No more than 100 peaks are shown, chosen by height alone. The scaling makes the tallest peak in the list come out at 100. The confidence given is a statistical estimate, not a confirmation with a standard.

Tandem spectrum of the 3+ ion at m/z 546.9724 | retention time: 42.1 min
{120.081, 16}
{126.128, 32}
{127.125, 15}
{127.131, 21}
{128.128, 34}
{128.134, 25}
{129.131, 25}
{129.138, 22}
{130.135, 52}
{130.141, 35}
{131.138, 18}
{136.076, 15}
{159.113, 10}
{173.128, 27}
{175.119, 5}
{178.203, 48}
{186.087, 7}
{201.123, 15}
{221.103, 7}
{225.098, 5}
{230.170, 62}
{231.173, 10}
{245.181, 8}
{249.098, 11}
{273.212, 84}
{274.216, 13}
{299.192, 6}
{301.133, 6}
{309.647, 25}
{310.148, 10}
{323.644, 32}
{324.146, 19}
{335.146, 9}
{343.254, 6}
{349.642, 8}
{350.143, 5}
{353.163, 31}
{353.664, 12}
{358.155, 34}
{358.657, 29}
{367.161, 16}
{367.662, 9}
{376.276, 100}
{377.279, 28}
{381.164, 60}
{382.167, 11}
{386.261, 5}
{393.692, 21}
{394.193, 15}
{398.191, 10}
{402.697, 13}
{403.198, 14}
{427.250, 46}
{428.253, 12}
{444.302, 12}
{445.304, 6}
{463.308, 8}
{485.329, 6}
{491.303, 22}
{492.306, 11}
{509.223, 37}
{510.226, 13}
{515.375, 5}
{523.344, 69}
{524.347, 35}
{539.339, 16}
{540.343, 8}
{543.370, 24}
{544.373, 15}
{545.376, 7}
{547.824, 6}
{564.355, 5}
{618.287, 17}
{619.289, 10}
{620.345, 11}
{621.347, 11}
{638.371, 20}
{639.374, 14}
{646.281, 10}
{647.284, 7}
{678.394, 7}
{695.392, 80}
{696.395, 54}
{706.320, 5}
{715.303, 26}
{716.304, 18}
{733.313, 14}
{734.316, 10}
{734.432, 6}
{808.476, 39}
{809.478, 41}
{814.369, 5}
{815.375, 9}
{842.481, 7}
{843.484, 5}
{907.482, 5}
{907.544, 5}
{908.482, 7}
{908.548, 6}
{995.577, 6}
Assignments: 376.276 y1; 491.303 y2; 620.345 y3; 343.254 b1; 444.302 b2; 543.370 b3; 842.481 b6-CH4SO; 515.375 a3; 230.170 tag ion; 126.128 tag reporter; 127.125 tag reporter; 127.131 tag reporter; 128.128 tag reporter; 128.134 tag reporter; 129.131 tag reporter; 129.138 tag reporter; 130.135 tag reporter; 130.141 tag reporter; 131.138 tag reporter; 231.173 tag ion M+1; 377.279 y1 M+1; 445.304 b2 M+1; 492.306 y2 M+1; 544.373 b3 M+1; 545.376 b3 M+2; 843.484 b6-CH4SO M+1
Suggested sequence: (tmt)-LTVM(ox)TDLEDK(tmt)
Match confidence: 90%
PTMs: a TMT 6/10/11-plex tag on the N-terminus, oxidation on M4 and a TMT 6/10/11-plex tag on K10
Intensity explained: 31%
Source protein: Vesicular integral-membrane protein VIP36 (Lman2, Q9DBH5)
Residues: 226-235
Protein's organism: Mus musculus
Observed mass: 1637.895 Da

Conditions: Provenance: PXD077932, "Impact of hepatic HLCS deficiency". The origin of the sample is Mus musculus. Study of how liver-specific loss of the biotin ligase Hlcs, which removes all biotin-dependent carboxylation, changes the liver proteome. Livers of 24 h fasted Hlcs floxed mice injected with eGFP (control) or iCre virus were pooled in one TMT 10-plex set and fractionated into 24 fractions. Sample conditions: run type: fraction series; material: liver; genotype: Hlcs floxed; time: 24 h fasted; tmt mix: eGFP-injected control and iCre-injected Hlcs liver knockout; fraction: 2. The proteins were cleaved with trypsin. Fragmentation was carried out by HCD, with Orbitrap Fusion Lumos as the instrument.